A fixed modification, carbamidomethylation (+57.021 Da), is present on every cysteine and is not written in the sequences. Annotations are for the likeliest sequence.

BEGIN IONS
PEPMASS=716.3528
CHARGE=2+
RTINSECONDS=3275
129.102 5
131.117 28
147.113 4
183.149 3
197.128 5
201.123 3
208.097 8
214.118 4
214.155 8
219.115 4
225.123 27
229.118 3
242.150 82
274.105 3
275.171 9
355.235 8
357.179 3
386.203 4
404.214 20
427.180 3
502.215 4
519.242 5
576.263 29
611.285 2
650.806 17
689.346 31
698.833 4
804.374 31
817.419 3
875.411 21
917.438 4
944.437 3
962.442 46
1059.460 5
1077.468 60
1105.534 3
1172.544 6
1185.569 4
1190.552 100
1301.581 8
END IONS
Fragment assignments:
m/z 147.113: y1
m/z 275.171: y3
m/z 404.214: y4
m/z 519.242: y5
m/z 576.263: y6
m/z 689.346: y7
m/z 804.374: y8
m/z 875.411: y9
m/z 962.442: y10
m/z 1077.468: y11
m/z 1190.552: y12
m/z 242.150: b2
m/z 355.235: b3
m/z 129.102: y1-H2O
m/z 201.123: y2-NH3
m/z 386.203: y4-H2O
m/z 502.215: y5-NH3
m/z 944.437: y10-H2O
m/z 1059.460: y11-H2O
m/z 1172.544: y12-H2O
m/z 1301.581: y13-NH3
m/z 650.806: y13-H2O++
m/z 225.123: b2-NH3
m/z 214.155: a2
m/z 229.118: int(LN(+0.98))
m/z 274.105: int(N(+0.98)SA)
m/z 357.179: int(QLN(+0.98))
Assignment: LQLN(+0.98)SADLGDEGAK
Reliability: 99%
Mods: deamidation on N4
Molecular formula: C59H98N16O25
Matched intensity: 88%
From protein: Protein NLRC3 (KIW84_023345, A0A9D4YDX6)
Protein positions: 263-276

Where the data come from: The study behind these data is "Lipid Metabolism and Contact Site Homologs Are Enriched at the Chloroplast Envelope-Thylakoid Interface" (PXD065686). The sample was taken from Lathyrus oleraceus. Conditions of this sample: material: chloroplast membrane fraction; extract: sucrose gradient membrane fraction, in-gel tryptic digest. Digestion protease: trypsin. The mass spectrometer used for acquisition was Orbitrap Eclipse.